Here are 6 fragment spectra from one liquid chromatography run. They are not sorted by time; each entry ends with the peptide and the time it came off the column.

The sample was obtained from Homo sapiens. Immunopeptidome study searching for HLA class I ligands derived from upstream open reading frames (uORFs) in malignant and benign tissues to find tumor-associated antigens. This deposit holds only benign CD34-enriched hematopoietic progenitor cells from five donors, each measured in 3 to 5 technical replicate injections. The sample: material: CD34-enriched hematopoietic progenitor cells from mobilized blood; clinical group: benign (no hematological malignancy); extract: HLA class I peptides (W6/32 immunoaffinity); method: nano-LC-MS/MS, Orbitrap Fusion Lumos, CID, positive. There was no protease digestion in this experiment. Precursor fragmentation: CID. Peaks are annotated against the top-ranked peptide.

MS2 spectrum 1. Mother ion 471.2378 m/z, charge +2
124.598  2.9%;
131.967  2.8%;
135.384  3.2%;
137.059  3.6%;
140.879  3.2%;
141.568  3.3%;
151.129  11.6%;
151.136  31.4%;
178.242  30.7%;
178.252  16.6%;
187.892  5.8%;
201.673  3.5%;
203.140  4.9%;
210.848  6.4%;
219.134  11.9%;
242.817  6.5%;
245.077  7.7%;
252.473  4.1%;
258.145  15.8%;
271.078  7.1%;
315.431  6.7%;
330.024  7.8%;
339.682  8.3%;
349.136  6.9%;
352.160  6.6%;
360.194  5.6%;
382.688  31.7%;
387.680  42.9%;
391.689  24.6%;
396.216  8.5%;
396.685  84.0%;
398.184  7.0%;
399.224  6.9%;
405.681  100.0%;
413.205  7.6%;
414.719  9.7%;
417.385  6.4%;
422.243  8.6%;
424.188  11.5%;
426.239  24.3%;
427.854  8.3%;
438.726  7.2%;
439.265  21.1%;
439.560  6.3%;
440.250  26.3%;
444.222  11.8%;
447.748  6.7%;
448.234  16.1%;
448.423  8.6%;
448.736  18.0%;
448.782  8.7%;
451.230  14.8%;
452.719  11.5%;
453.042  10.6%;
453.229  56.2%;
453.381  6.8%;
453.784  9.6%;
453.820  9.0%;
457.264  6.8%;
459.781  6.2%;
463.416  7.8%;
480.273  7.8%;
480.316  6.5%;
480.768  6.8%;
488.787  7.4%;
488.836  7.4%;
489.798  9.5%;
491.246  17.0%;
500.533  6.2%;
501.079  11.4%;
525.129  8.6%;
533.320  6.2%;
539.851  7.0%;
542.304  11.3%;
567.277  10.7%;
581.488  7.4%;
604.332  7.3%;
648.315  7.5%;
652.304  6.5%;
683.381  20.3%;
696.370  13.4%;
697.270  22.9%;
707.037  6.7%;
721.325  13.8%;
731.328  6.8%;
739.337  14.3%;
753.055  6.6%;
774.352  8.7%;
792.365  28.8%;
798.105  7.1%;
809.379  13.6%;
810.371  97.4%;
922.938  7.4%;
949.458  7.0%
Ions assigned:
y2: 203.140
y6: 491.246
y7: 604.332
b4: 451.230
b7: 652.304
b8: 739.337
b9: 810.371
b8-H2O: 721.325
b9-H2O: 792.365
b9-H2O 2+: 396.685
Peptide matches:
- EHALGGSSAL, 98%
RT: 27.7 min

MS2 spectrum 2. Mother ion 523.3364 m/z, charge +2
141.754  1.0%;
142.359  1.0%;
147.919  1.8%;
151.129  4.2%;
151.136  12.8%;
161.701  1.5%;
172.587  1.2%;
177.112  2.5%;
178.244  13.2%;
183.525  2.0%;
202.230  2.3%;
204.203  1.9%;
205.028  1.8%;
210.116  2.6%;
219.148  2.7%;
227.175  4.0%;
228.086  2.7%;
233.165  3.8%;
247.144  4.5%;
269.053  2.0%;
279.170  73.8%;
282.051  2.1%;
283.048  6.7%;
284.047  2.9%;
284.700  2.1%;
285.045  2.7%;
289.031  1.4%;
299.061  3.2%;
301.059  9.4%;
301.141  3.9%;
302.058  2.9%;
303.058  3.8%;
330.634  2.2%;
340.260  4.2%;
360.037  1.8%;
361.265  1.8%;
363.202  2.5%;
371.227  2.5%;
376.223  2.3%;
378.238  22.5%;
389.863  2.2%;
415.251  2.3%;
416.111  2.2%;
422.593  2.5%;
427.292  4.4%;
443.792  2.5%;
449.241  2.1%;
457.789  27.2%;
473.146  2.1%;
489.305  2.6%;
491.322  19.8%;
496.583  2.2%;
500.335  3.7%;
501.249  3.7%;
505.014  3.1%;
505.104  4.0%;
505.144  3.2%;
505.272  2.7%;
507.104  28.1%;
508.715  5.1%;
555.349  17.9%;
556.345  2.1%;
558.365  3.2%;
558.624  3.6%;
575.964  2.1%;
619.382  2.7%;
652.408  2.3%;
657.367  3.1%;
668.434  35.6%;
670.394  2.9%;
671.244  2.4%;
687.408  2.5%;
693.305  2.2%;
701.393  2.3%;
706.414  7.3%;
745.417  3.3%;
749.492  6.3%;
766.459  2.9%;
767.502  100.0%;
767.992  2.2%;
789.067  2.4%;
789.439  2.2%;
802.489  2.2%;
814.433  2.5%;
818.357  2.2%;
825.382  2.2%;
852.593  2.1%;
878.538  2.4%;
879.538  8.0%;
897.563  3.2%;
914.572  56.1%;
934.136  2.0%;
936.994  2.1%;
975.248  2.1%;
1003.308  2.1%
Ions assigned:
y2: 279.170
y3: 378.238
y4: 491.322
y5: 619.382
y6: 706.414
b2: 227.175
b3: 340.260
b4: 427.292
b5: 555.349
b6: 668.434
b7: 767.502
b8: 914.572
b7-H2O: 749.492
internal-VF-CO: 219.148
internal-VF: 247.144
Peptide matches:
- ILLSQIVFI, 99%
RT: 101.5 min

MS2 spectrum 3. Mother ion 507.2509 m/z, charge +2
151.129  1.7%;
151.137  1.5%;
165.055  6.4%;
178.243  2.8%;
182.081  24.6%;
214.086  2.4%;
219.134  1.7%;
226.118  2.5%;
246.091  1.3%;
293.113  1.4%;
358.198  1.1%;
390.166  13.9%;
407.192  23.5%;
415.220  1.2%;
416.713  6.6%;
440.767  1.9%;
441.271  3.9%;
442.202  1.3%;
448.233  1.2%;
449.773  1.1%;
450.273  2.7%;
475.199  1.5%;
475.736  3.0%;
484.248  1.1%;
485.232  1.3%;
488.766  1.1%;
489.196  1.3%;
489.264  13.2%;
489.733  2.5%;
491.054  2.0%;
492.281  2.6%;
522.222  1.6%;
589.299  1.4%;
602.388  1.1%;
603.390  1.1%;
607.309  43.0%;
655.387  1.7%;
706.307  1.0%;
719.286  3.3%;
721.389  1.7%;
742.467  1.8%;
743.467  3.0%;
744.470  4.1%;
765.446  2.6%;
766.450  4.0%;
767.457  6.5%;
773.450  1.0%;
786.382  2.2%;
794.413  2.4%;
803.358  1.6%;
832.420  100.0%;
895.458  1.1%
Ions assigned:
y1: 182.081
y3: 407.192
y4: 522.222
y6: 706.307
y7: 803.358
b5: 492.281
b6: 607.309
b8: 832.420
y2-NH3: 293.113
y3-NH3: 390.166
b6-H2O: 589.299
internal-PQ: 226.118
Peptide matches:
- LPPPSDPQY, 99%
RT: 40.9 min

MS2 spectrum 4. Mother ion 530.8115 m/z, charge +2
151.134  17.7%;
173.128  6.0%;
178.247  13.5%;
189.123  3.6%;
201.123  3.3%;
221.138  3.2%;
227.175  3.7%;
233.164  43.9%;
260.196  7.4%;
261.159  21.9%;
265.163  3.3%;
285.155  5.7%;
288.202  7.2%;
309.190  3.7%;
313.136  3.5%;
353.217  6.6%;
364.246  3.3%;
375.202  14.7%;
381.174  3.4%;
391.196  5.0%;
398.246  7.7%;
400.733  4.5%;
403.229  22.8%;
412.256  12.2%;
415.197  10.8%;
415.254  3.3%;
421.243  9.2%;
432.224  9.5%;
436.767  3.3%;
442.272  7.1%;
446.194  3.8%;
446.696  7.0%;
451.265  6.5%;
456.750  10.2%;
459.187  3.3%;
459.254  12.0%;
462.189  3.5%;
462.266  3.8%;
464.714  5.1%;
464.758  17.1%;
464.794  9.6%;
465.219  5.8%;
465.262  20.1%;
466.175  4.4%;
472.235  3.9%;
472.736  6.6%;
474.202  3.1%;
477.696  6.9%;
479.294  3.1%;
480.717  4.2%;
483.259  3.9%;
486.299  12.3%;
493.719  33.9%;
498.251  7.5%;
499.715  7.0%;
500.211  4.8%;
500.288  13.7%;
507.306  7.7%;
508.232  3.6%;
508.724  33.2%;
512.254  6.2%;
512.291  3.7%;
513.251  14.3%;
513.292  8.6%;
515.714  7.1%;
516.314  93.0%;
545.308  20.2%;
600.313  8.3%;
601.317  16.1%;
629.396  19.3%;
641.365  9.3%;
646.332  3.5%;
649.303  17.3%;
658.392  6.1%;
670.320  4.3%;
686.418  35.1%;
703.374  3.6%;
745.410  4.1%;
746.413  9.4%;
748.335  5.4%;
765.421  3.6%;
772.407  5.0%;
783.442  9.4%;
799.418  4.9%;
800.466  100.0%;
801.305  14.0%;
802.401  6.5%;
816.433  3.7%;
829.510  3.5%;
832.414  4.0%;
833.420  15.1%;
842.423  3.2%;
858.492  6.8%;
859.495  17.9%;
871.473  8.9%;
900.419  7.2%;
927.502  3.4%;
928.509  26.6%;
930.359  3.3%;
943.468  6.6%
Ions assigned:
y2: 288.202
y3: 403.229
y4: 516.314
y5: 629.396
y6: 686.418
y7: 800.466
y7 2+: 400.733
b2: 261.159
b3: 375.202
b4: 432.224
b5: 545.308
b6: 658.392
b8 2+: 465.262
b4-NH3: 415.197
b6-NH3: 641.365
b8-NH3 2+: 456.750
a2: 233.164
internal-II: 227.175
internal-LNG: 285.155
Peptide matches:
- FLNGIIDRI, 99%
RT: 69.7 min

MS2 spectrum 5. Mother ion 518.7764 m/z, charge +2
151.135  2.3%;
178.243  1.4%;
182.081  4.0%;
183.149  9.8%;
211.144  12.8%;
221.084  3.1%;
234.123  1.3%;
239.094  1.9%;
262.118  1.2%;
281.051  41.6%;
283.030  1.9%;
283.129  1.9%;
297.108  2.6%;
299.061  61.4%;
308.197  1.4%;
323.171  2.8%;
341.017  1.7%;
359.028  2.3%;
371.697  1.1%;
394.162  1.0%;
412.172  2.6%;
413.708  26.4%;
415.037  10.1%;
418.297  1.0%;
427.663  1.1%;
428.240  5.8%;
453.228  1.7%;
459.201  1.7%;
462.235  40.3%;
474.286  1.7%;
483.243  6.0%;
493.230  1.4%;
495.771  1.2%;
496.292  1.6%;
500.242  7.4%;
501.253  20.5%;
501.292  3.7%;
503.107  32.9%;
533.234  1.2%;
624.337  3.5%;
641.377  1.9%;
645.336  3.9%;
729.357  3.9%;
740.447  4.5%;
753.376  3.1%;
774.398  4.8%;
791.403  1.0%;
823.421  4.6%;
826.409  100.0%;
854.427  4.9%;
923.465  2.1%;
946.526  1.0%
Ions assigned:
y1: 182.081
y2: 297.108
y4: 533.234
y6: 729.357
y7: 826.409
y7 2+: 413.708
y8: 923.465
y8 2+: 462.235
b2: 211.144
b3: 308.197
b6: 641.377
b7: 740.447
b8 2+: 428.240
y8-H2O 2+: 453.228
a2: 183.149
internal-PPVHVD: 645.336
Peptide matches:
- LPPPVHVDY, 99%
RT: 47.6 min

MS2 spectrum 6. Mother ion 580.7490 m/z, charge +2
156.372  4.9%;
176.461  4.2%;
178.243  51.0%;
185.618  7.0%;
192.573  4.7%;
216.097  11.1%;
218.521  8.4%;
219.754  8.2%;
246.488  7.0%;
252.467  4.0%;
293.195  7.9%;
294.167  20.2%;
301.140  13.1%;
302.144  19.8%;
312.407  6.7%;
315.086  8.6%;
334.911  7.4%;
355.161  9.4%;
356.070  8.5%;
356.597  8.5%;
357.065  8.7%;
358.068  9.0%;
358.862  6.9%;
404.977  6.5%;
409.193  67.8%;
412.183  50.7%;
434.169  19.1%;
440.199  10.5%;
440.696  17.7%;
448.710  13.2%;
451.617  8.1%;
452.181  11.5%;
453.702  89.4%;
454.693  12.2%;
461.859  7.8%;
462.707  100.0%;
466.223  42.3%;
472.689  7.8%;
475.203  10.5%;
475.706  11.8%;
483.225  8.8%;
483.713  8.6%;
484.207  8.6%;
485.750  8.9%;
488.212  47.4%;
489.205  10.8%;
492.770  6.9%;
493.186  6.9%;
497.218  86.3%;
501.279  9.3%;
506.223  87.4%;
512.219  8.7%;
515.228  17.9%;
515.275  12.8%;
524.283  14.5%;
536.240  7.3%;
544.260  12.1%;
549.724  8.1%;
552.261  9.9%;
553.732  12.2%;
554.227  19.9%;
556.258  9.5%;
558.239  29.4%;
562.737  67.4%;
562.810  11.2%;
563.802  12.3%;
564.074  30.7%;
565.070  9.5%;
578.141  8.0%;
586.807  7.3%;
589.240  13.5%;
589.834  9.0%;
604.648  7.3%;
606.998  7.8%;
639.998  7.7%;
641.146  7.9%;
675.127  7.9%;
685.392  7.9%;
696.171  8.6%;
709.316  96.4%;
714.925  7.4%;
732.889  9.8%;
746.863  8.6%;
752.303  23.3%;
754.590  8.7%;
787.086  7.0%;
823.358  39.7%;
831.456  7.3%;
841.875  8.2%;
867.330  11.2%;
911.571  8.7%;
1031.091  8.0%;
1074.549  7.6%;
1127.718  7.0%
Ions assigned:
y4: 452.181
y5: 589.240
y6: 752.303
y7: 867.330
y7 2+: 434.169
y8 2+: 512.219
b2: 294.167
b3: 409.193
b5: 709.316
b5 2+: 355.161
b6: 823.358
b6 2+: 412.183
b7 2+: 462.707
b8 2+: 506.223
b7-H2O 2+: 453.702
b8-H2O 2+: 497.218
internal-NT: 216.097
Peptide matches:
- HRDYHNTSM, 99%
RT: 13.2 min